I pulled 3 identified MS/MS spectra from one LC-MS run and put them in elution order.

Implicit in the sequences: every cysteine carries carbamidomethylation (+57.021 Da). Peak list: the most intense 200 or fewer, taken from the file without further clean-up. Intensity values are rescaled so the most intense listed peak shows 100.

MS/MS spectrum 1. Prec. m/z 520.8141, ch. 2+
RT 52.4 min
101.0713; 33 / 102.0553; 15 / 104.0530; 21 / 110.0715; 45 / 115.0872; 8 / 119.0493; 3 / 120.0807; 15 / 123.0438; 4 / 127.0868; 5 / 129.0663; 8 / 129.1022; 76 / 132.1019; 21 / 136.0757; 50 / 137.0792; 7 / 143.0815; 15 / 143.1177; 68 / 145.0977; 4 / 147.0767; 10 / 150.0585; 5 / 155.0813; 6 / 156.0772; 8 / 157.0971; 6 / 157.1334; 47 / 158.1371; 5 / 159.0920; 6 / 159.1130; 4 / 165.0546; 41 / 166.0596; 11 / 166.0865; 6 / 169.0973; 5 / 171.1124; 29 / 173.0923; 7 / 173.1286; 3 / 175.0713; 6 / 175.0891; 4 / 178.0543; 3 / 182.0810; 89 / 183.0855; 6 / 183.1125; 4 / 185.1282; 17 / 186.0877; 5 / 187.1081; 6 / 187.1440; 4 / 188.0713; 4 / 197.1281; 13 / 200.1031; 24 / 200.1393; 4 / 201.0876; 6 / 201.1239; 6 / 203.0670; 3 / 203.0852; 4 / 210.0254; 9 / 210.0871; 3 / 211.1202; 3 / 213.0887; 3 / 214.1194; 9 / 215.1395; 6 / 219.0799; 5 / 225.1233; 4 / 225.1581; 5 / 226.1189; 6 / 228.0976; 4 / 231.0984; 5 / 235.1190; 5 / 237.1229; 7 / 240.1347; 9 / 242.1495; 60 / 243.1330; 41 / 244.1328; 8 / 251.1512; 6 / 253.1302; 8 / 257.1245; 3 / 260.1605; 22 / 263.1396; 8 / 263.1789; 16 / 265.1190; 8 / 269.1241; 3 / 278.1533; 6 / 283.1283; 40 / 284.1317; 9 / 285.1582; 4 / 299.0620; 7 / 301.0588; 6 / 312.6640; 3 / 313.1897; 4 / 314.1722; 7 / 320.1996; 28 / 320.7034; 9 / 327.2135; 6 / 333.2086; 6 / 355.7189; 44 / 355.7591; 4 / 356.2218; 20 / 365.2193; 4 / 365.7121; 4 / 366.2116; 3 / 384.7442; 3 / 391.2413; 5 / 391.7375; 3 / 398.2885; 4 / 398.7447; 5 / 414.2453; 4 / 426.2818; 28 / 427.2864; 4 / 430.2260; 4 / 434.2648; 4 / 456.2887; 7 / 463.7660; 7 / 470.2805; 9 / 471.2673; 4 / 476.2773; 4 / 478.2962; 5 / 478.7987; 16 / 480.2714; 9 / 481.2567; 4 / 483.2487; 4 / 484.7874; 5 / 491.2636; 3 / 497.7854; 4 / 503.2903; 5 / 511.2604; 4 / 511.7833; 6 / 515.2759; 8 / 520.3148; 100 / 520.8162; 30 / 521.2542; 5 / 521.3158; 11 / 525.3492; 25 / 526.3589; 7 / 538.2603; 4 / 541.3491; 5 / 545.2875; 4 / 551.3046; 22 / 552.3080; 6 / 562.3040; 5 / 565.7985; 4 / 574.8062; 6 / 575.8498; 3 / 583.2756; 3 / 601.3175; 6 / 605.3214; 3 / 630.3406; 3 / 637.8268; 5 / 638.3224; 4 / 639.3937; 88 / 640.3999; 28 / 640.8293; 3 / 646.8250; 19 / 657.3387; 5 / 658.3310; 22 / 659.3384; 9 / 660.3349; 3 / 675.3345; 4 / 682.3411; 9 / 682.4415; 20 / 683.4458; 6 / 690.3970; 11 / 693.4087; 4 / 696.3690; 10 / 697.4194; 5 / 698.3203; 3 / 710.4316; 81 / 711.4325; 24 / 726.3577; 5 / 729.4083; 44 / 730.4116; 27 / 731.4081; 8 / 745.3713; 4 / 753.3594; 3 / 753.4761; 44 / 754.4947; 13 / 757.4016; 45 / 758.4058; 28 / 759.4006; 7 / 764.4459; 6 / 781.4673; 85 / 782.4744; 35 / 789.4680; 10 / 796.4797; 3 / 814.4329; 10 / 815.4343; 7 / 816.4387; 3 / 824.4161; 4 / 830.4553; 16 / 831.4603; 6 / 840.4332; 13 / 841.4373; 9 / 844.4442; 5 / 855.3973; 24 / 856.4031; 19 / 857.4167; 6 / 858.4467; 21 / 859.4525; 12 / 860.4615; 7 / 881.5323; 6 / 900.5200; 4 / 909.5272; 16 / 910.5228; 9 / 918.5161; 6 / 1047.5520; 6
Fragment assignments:
y1 +L	132.1019
y2 +Q	260.1605
b3 +RAV	327.2135
b4 +V	426.2818
b5 +V	525.3492
b5(2+)	263.1789
b6 +N	639.3937
b6(2+)	320.1996
b7 +A	710.4316
b7(2+)	355.7189
b8 +A	781.4673
b8(2+)	391.2413
b9 +Q	909.5272
y2-18	242.1495
y2-17	243.1330
y3-18	313.1897
y3-17	314.1722
b2-17	211.1202
b7-17	693.4087
b8-17	764.4459
a4	398.2885
a8	753.4761
a9	881.5323
parent(2+)	520.8162
internal-NAA	257.1245
internal-VNA	285.1582
Imm-Q	101.0713
b6(2+) isotope	320.7034
b7(2+) isotope	356.2218
b4 isotope	427.2864
parent(2+) isotope	521.3158
b6 isotope	640.3999
b7 isotope	711.4325
b8 isotope	782.4744
b9 isotope	910.5228
Best hit: RAVVVNAAQL
Estimated confidence: very strong
Chemical formula: C45H81N15O13
Explained intensity: 32%
Observed mass: 1039.614 Da

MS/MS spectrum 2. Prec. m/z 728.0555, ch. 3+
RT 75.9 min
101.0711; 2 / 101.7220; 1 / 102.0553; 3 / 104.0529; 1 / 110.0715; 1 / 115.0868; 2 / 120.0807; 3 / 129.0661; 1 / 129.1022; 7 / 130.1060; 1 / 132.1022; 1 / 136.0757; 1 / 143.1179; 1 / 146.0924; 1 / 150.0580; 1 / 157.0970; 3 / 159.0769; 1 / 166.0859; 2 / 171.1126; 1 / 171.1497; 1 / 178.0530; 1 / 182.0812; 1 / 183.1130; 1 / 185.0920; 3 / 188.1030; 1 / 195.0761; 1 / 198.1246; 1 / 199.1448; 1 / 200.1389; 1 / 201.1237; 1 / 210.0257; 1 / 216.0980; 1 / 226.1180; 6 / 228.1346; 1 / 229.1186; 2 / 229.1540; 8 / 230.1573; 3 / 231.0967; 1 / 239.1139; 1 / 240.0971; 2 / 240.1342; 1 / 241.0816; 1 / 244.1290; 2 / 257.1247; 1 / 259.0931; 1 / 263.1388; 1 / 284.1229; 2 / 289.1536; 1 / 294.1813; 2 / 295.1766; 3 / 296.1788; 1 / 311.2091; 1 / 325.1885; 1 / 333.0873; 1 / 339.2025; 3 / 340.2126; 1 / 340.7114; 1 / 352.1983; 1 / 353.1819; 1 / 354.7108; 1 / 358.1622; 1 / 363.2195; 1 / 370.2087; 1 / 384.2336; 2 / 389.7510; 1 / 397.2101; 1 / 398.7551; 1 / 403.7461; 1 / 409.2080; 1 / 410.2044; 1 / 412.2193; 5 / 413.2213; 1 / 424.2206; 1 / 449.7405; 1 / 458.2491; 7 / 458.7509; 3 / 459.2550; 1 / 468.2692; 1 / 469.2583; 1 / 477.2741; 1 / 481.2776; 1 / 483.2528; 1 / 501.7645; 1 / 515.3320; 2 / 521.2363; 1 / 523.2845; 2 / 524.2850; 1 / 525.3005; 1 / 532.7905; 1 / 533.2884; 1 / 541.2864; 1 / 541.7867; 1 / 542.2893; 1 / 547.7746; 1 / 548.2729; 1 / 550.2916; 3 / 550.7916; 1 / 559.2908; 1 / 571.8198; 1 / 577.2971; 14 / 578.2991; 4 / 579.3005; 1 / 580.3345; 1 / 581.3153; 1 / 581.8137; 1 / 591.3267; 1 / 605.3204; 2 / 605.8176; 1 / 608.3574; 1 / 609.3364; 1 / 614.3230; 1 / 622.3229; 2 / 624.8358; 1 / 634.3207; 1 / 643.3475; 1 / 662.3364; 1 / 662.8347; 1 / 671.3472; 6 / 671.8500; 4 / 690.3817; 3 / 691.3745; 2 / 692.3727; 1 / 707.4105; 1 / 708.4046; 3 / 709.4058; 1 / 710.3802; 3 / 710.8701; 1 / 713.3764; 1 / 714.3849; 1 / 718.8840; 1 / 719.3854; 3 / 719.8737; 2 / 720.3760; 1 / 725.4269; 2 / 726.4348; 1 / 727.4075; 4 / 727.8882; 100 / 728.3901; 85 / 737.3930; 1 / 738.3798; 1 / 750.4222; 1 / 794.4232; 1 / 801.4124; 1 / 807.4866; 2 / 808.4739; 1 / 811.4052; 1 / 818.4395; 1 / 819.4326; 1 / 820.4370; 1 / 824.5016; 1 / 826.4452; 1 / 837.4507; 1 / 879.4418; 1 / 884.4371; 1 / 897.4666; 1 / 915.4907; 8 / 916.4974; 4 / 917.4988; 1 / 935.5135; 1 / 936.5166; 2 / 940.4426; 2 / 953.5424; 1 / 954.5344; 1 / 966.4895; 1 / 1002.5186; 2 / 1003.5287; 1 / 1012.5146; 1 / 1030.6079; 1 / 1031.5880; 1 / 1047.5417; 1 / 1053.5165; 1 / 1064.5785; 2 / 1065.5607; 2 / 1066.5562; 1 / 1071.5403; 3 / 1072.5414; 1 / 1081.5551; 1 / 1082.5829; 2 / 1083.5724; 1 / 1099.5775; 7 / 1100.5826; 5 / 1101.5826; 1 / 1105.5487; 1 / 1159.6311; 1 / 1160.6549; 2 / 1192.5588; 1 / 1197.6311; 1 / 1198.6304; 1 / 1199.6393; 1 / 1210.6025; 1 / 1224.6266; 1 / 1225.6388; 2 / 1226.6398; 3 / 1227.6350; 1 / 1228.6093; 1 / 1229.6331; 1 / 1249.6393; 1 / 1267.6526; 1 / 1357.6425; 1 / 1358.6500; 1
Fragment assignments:
y1 +F	166.0859
y2 +K	294.1813
y3 +D	409.2080
y5 +PA	577.2971
y5(2+)	289.1536
y6 +L	690.3817
y7 +Q	818.4395
y8 +P	915.4907
y8(2+)	458.2491
y9 +S	1002.5186
y9(2+)	501.7645
y10 +P	1099.5775
y10(2+)	550.2916
y11 +E	1228.6093
b2 +QQ	257.1247
b3 +L	370.2087
b6 +KQV	725.4269
b6(2+)	363.2195
b7 +V	824.5016
b8 +E	953.5424
b8(2+)	477.2741
b9 +E	1082.5829
y5-18	559.2908
y7-17	801.4124
y8-17(2+)	449.7405
y10-18(2+)	541.2864
y11-18	1210.6025
b2-18	239.1139
b2-17	240.0971
b3-18	352.1983
b3-17	353.1819
b4-17	481.2776
b5-17	609.3364
b6-17	708.4046
b7-18(2+)	403.7461
b8-17	936.5166
b8-18(2+)	468.2692
b9-18	1064.5785
b9-17	1065.5607
b9-18(2+)	532.7905
b10-18(2+)	581.3153
b11-17	1249.6393
b11-18(2+)	624.8358
b13-18(2+)	737.3930
b14-17(2+)	794.4232
a1	101.0711
internal-PS-28	157.0970
internal-VV-28	171.1497
internal-PS	185.0920
internal-PQ-28	198.1246
internal-VV	199.1448
internal-QV-28	200.1389
internal-VE-28	201.1237
internal-PQ	226.1180
internal-QV	228.1346
internal-VE	229.1186
internal-EE-28	231.0967
internal-EE-18	241.0816
internal-DK	244.1290
internal-EE	259.0931
internal-PAD	284.1229
internal-PQL	339.2025
internal-VEE	358.1622
internal-LPAD	397.2101
internal-PSPQ	410.2044
internal-PADK	412.2193
internal-PSPQL	523.2845
internal-PQLPAD	622.3229
Imm-E	102.0553
Imm-F	120.0807
internal-PADK isotope	413.2213
y8(2+) isotope	458.7509
y8(2+) 2nd isotope	459.2550
internal-PSPQL isotope	524.2850
b9-18(2+) isotope	533.2884
y10-18(2+) isotope	541.7867
y10-18(2+) 2nd isotope	542.2893
y10(2+) isotope	550.7916
y5 isotope	578.2991
y5 2nd isotope	579.3005
b10-18(2+) isotope	581.8137
b6-17 isotope	709.4058
b6 isotope	726.4348
y8 isotope	916.4974
y8 2nd isotope	917.4988
y9 isotope	1003.5287
b9-17 isotope	1066.5562
y10 isotope	1100.5826
y10 2nd isotope	1101.5826
Best hit: QQLKQVVEEPSPQLPADKF via the M+1 peak
Estimated confidence: very strong
Chemical formula: C98H157N25O31
Explained intensity: 34%
Observed mass: 2181.145 Da (M+1 peak)

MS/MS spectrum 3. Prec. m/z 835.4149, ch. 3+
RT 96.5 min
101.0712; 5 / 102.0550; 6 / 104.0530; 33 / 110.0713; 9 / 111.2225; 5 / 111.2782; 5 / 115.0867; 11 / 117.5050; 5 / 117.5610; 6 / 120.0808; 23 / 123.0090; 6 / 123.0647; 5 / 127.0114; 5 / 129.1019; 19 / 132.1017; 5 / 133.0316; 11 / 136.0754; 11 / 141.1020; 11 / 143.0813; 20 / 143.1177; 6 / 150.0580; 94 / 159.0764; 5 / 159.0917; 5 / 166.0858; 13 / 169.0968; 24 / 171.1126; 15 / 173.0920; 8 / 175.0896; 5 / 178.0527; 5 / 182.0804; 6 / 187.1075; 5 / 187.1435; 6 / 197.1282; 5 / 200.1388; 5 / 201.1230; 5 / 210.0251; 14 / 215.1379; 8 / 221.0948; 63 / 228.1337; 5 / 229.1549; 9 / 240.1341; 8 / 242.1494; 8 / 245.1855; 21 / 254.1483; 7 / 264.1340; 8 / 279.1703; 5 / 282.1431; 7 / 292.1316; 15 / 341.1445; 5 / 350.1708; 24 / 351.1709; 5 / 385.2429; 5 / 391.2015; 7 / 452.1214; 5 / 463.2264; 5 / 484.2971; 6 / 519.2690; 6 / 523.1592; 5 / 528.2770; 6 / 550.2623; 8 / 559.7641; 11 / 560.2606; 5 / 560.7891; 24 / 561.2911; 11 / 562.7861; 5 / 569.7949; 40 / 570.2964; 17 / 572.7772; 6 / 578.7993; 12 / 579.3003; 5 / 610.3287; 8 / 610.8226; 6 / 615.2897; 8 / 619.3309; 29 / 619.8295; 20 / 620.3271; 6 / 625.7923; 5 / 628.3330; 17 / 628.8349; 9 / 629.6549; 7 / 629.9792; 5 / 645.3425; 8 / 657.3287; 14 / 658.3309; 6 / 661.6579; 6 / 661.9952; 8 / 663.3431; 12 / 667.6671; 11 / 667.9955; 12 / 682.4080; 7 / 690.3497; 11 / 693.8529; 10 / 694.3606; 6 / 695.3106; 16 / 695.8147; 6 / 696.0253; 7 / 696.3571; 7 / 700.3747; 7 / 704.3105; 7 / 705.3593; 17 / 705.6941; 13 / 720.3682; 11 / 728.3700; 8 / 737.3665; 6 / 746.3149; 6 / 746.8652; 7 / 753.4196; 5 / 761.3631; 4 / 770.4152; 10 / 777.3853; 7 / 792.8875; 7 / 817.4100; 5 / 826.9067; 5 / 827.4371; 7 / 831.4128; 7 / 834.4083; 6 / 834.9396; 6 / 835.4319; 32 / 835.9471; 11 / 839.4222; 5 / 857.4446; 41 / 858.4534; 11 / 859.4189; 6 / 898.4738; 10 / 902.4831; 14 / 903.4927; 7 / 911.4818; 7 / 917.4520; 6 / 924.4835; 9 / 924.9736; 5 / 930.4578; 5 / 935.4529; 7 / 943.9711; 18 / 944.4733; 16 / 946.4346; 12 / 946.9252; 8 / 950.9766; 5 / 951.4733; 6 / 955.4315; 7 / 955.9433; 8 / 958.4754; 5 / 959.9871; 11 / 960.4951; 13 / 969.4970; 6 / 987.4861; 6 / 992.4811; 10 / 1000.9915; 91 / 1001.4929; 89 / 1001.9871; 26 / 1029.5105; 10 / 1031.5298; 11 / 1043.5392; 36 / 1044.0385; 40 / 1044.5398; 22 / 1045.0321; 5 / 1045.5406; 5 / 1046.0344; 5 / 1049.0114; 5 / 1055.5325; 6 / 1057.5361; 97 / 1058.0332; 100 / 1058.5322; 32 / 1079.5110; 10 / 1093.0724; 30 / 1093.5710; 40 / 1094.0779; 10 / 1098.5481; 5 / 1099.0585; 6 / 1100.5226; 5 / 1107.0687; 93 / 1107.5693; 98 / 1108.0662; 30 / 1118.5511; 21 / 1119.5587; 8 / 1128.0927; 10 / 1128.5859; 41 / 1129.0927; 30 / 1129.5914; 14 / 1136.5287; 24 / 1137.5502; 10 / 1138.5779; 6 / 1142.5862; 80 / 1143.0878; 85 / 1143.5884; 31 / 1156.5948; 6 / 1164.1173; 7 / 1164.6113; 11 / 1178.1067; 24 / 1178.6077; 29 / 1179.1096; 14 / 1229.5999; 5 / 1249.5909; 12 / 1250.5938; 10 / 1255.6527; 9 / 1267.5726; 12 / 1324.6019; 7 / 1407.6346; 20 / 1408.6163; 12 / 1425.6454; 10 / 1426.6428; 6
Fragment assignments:
y1 +M	150.0580
y2 +A	221.0948
y3 +A	292.1316
y4 +V	391.2015
y9	902.4831
y10 +E	1031.5298
y11 +S	1118.5511
y12 +M	1249.5909
b2 +LG	171.1126
b6	657.3287
b7 +L	770.4152
b8 +S	857.4446
b10(2+) +PT	528.2770
b11 +T	1156.5948
b11(2+)	578.7993
b12 +V	1255.6527
b12(2+)	628.3330
b13(2+) +M	693.8529
b14(2+) +S	737.3665
b18(2+)	943.9711
b19(2+) +N	1000.9915
b20(2+) +I	1057.5361
b21(2+) +V	1107.0687
b22(2+) +A	1142.5862
b23(2+) +A	1178.1067
y17-17(2+)	859.4189
b3-18	254.1483
b10-18(2+)	519.2690
b11-18	1138.5779
b11-18(2+)	569.7949
b12-18(2+)	619.3309
b14-18(2+)	728.3700
b15-18(2+)	792.8875
b18-17(2+)	935.4529
b19-17(2+)	992.4811
b20-17(2+)	1049.0114
b21-17(2+)	1098.5481
a2	143.1177
internal-AA-28	115.0867
internal-AA	143.0813
internal-GT	159.0764
internal-NI-28	200.1388
internal-LS	201.1230
internal-NI	228.1337
internal-VAA	242.1494
Imm-E	102.0550
Imm-M	104.0530
b11-18(2+) isotope	570.2964
b11(2+) isotope	579.3003
b12-18(2+) isotope	619.8295
b12-18(2+) 2nd isotope	620.3271
b12(2+) isotope	628.8349
b6 isotope	658.3309
b13(2+) isotope	694.3606
b8 isotope	858.4534
y9 isotope	903.4927
b18(2+) isotope	944.4733
b19(2+) isotope	1001.4929
b19(2+) 2nd isotope	1001.9871
b20(2+) isotope	1058.0332
b20(2+) 2nd isotope	1058.5322
b21-17(2+) isotope	1099.0585
b21(2+) isotope	1107.5693
b21(2+) 2nd isotope	1108.0662
y11 isotope	1119.5587
b22(2+) isotope	1143.0878
b22(2+) 2nd isotope	1143.5884
b23(2+) isotope	1178.6077
b23(2+) 2nd isotope	1179.1096
y12 isotope	1250.5938
Best hit: LGTRNDLSPTTVMSEGARNIVAAM
Estimated confidence: strong
Chemical formula: C103H178N32O36S2
Explained intensity: 56%
Observed mass: 2503.223 Da

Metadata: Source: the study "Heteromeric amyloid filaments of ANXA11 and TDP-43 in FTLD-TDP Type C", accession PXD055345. The sample originates from Homo sapiens. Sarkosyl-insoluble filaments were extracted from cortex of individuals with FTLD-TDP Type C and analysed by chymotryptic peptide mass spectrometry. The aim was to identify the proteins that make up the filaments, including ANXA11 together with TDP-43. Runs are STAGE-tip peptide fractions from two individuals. Recorded for this sample: material: prefrontal cortex, sarkosyl-insoluble filament extract; clinical group: FTLD-TDP type C; extract: sarkosyl-insoluble, chymotrypsin digest; fraction: 2. Peptides were produced with chymotrypsin as the protease. Spectra were acquired by HCD fragmentation; the instrument was Q Exactive Plus.